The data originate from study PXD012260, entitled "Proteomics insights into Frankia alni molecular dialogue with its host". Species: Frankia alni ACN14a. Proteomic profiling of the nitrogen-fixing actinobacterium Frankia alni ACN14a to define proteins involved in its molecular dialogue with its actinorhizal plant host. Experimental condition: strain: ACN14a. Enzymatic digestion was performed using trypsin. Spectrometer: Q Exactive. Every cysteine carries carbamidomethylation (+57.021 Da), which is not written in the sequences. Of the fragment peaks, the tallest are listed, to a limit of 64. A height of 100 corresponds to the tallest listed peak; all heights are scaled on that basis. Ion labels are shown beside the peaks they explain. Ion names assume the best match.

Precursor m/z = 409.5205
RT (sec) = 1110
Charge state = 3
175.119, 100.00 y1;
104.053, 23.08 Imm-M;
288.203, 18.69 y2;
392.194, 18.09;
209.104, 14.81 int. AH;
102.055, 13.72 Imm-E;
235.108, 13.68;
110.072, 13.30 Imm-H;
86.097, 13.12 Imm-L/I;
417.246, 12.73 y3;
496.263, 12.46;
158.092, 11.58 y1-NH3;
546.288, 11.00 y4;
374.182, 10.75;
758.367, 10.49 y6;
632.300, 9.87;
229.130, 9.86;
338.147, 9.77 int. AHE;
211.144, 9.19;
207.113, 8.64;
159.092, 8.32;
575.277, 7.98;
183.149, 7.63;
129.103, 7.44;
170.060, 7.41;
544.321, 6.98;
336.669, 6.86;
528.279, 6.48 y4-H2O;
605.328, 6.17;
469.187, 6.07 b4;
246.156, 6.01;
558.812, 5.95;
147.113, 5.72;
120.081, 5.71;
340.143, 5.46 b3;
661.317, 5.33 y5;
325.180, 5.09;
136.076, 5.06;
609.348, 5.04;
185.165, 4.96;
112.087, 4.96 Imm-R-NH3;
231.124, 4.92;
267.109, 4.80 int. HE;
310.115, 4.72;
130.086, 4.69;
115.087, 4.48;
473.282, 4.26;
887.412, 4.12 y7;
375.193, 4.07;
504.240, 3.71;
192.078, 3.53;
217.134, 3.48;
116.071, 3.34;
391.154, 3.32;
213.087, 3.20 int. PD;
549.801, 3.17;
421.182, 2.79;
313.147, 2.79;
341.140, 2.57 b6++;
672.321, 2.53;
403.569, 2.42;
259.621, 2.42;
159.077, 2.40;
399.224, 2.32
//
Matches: {"MAHEPDEELR": 0.99}
Mods: none; Formula: C50H79N15O19S; Calculated mass: 1225.5397 Da; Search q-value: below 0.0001; From protein: Probable allantoicase (alc, Q0RQQ6); Position in protein: 499-508